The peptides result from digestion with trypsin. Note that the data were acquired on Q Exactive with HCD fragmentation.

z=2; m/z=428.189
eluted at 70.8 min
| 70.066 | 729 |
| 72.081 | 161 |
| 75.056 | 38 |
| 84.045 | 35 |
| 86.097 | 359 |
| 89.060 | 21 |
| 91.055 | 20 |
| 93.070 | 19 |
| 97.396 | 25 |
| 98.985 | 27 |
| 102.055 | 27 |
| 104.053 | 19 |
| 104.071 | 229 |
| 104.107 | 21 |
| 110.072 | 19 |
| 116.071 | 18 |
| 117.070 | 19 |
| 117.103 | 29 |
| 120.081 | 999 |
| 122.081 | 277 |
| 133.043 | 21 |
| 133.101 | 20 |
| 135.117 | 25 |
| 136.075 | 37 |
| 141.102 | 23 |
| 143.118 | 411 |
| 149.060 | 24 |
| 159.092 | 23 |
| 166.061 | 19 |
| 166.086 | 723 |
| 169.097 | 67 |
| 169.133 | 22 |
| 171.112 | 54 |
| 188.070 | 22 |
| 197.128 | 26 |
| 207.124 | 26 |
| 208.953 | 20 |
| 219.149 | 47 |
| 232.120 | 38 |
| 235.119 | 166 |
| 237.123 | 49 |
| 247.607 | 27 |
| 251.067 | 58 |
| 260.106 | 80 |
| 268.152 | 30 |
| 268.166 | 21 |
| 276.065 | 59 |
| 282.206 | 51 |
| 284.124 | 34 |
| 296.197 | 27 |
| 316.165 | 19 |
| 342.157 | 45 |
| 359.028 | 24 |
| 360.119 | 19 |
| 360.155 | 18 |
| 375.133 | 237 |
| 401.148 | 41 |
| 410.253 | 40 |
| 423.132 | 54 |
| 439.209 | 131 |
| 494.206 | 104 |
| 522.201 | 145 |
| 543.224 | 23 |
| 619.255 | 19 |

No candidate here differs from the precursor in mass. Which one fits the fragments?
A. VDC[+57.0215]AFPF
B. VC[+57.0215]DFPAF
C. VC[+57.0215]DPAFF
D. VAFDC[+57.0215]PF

Answer B: VC[+57.0215]DFPAF.

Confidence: very likely
Annotation: 120.081 = imm(F); 70.066 = imm(P); 166.086 = y1; 375.133 = b3; 72.081 = imm(V); 522.201 = b4; 494.206 = a4; 260.106 = b2; 169.097 = int(PA); 276.065 = int(C[+57.0215]D); 423.132 = int(C[+57.0215]DF); 237.123 = y2; 141.102 = int(PA-CO); 133.043 = imm(C(cam)); 619.255 = b5; 316.165 = y3-H2O; 360.155 = int(DFP)